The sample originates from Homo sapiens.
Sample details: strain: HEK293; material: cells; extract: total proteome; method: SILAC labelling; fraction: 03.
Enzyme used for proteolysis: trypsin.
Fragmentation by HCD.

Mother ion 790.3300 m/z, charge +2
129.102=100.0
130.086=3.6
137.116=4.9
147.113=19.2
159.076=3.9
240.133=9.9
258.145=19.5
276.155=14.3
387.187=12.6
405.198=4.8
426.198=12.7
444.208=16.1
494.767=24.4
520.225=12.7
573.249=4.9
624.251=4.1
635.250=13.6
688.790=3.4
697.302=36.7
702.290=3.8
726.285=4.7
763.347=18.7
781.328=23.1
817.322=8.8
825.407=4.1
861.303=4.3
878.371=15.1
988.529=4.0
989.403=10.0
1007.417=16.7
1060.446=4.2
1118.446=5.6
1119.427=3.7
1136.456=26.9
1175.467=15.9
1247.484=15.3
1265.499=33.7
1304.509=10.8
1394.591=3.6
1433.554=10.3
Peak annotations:
- y(1) +K, 147.113
- y(2) +E, 276.155
- y(3) +E, 405.198
- y(4) +D, 520.225
- y(5) +D, 635.250
- y(6) +K, 763.347
- y(7) +D, 878.371
- y(8) +E, 1007.417
- y(9) +E, 1136.456
- y(10) +E, 1265.499
- y(11)++ +K, 697.302
- b(4), 444.208
- b(5) +E, 573.249
- b(6) +E, 702.290
- b(7) +D, 817.322
- b(9) +KD, 1060.446
- b(10) +D, 1175.467
- b(11) +E, 1304.509
- b(12) +E, 1433.554
- y(1)-H2O, 129.102
- y(1)-NH3, 130.086
- y(2)-H2O, 258.145
- y(3)-H2O, 387.187
- y(8)-H2O, 989.403
- y(9)-H2O, 1118.446
- y(9)-NH3, 1119.427
- y(10)-H2O, 1247.484
- y(10)-H2O++, 624.251
- y(11)-NH3++, 688.790
- b(4)-H2O, 426.198
- a(2), 159.076
- precursor-H2O++, 781.328
Top candidate: GEKEEEDKDDEEK
Confidence in the match: 70%
Other candidates: GEKEEEN(deam)KDDEEK, probability 20%
Another sequence also explains some of the peaks.
Measured neutral mass: 1578.645 Da